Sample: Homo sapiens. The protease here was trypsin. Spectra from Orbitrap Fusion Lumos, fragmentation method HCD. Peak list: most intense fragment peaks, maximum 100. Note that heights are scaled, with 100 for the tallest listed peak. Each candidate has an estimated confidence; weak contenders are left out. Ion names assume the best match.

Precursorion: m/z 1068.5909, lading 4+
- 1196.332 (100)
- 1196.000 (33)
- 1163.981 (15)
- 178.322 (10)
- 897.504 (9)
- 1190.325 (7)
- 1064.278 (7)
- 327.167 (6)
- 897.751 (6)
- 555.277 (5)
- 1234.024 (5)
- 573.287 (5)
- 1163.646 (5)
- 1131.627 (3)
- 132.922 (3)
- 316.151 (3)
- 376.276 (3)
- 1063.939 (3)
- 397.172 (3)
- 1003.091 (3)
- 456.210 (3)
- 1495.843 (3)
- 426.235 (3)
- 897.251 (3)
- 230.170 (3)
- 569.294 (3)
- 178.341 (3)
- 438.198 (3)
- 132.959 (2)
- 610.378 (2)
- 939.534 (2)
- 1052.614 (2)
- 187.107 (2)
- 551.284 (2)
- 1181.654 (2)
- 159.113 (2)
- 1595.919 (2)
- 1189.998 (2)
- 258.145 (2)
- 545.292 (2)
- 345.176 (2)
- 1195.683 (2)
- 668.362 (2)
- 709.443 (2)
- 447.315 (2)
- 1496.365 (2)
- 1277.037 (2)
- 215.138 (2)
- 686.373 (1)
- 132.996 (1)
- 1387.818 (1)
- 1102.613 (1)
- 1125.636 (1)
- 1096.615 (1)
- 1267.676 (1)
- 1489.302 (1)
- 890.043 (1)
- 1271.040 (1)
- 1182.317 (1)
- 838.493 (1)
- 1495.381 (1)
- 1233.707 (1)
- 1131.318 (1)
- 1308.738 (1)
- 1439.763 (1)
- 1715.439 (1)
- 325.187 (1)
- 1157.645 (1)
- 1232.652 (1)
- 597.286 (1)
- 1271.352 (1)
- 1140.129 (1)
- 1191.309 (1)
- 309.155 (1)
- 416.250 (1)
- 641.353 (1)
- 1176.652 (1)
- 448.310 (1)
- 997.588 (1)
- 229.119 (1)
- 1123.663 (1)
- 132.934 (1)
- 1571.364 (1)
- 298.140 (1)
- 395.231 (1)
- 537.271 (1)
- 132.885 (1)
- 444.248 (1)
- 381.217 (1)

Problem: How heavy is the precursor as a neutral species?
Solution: Take the m/z, subtract 1.00728, multiply what remains by 4, and you get 4270.334 Da.

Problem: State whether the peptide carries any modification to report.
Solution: Yes, the peptide carries a TMT 6/10/11-plex tag on K25 and a TMT 6/10/11-plex tag on K36.

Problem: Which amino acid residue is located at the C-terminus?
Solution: Lysine (K).

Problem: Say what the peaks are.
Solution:
| m/z | ion |
|---|---|
| 230.170 | cleaved tag |
| 258.145 | b3 |
| 298.140 | int. SVE-H2O |
| 316.151 | int. SVE |
| 327.167 | b4-H2O |
| 345.176 | b4 |
| 376.276 | y1 |
| 395.231 | int. IPPS |
| 397.172 | int. PPSD |
| 416.250 | a5 |
| 426.235 | b5-H2O |
| 444.248 | b5 |
| 447.315 | y2 |
| 545.292 | a6 |
| 555.277 | b6-H2O |
| 573.287 | b6 |
| 597.286 | int. PPSDSI |
| 610.378 | y3 |
| 668.362 | b7-H2O |
| 686.373 | b7 |
| 709.443 | y4 |
| 838.493 | y5 |
| 890.043 | y12^2 |
| 939.534 | y6 |
| 1003.091 | y14^2 |
| 1052.614 | y7 |
| 1063.939 | y25^3 |
| 1064.278 | y25^3 iso1 |
| 1123.663 | y8 |
| 1163.646 | y28^3 |
| 1163.981 | y28^3 iso1 |
| 1196.000 | y29^3 |
| 1196.332 | y29^3 iso1 |
| 1233.707 | y30^3 |
| 1308.738 | y10 |

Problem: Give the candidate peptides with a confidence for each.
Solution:
1. TGVSVEIPPSDSISETVILRGEPEK[TMT6plex]LGQALTEVYAK[TMT6plex], probability 99%

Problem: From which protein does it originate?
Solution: Vigilin (HDLBP, Q00341), residues 325 to 360.